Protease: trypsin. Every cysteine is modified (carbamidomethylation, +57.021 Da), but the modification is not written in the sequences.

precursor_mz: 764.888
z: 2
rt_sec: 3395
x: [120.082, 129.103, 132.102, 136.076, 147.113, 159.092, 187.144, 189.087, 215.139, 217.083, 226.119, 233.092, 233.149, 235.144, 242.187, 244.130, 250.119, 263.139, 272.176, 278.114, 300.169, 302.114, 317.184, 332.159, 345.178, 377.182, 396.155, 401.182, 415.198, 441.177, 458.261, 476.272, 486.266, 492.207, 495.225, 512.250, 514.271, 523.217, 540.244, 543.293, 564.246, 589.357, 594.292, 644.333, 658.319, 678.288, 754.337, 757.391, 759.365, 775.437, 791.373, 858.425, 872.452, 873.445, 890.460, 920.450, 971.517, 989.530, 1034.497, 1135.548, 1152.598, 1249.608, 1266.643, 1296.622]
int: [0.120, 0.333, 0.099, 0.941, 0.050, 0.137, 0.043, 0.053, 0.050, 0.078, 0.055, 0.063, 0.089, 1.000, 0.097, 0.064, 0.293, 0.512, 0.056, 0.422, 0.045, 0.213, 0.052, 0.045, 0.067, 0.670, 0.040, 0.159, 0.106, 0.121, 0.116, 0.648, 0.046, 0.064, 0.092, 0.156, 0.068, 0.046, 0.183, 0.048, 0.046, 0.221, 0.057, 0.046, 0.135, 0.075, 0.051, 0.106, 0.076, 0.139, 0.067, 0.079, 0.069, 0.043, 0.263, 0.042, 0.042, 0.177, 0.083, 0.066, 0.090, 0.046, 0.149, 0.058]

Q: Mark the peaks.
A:
| m/z | ion |
|---|---|
| 132.102 | y_1 |
| 136.076 | immonium Y |
| 159.092 | immonium W |
| 189.087 | int(DT-CO) |
| 215.139 | y_2-H2O |
| 217.083 | int(DT) |
| 233.149 | y_2 |
| 235.144 | a_2 |
| 242.187 | int(IK) |
| 244.130 | int(KD) |
| 250.119 | int(YN-CO) |
| 263.139 | b_2 |
| 272.176 | int(WI-CO) |
| 278.114 | int(YN) |
| 300.169 | int(WI) |
| 302.114 | int(DW) |
| 345.178 | int(KDT) |
| 377.182 | b_3 |
| 401.182 | int(VDW) |
| 415.198 | int(DWI) |
| 441.177 | int(YNY) |
| 458.261 | y_4-H2O |
| 476.272 | y_4 |
| 486.266 | y_8-H2O++ |
| 492.207 | int(NYVD) |
| 512.250 | a_4 |
| 523.217 | b_4-NH3 |
| 540.244 | b_4 |
| 543.293 | int(DWIK) |
| 564.246 | int(YVDW) |
| 589.357 | y_5 |
| 754.337 | b_6 |
| 775.437 | y_6 |
| 872.452 | y_7-H2O |
| 873.445 | y_7-NH3 |
| 890.460 | y_7 |
| 971.517 | y_8-H2O |
| 989.530 | y_8 |
| 1152.598 | y_9 |
| 1249.608 | y_10-NH3 |
| 1266.643 | y_10 |
| 1296.622 | b_10 |

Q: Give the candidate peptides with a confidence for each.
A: VYNYVDWIKDTI
P(correct): 99%

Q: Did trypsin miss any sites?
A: missed=1; after K9.

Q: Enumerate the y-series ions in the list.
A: y1, y2, y4, y5, y6, y7, y8, y9 and y10.